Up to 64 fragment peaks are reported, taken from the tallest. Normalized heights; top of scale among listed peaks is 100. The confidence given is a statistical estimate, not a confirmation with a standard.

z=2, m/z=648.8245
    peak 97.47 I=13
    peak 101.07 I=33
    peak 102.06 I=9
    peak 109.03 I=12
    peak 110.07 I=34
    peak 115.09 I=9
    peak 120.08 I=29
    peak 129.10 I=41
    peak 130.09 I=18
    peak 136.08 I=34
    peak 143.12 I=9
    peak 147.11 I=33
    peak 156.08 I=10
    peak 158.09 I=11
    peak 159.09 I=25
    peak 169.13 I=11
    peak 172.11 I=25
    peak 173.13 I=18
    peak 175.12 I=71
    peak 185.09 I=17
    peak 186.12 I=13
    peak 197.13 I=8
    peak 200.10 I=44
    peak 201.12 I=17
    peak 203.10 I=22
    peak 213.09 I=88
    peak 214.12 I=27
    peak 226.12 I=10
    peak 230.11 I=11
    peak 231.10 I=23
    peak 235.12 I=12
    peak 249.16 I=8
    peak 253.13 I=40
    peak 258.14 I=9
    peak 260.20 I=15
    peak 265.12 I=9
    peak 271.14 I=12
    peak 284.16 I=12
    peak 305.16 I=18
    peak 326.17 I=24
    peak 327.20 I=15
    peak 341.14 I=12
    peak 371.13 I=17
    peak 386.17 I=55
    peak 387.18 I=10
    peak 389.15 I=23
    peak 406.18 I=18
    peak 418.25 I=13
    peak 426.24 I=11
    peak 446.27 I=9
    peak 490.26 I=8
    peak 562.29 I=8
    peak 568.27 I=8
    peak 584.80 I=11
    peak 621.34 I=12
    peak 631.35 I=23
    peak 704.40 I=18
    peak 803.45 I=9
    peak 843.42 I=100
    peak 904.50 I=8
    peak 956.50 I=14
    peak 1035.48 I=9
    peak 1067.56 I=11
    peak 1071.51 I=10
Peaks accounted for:
y1 147.11
y7 843.42
y8 956.50
y10^2 584.80
b3 226.12
b4 341.14
y1-18 129.10
y1-17 130.09
y2-18 258.14
a2 101.07
imm(E) 102.06
Assignment: GAPDLPVNQEEK, 90%
PTMs: none
Formula: C55H89N15O21
Monoisotopic mass: 1295.6357 Da
Intensity explained: 22%
Cleavages seen: 5 of 11
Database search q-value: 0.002
Organism: Mus musculus
Neutral mass: 1295.634 Da
Residues whose order the peaks leave open: G1-A2, P6-E11

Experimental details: The biological source of the sample is Mus musculus. Digestion was done with trypsin. The spectra come from Q Exactive Plus, and fragmentation was by HCD.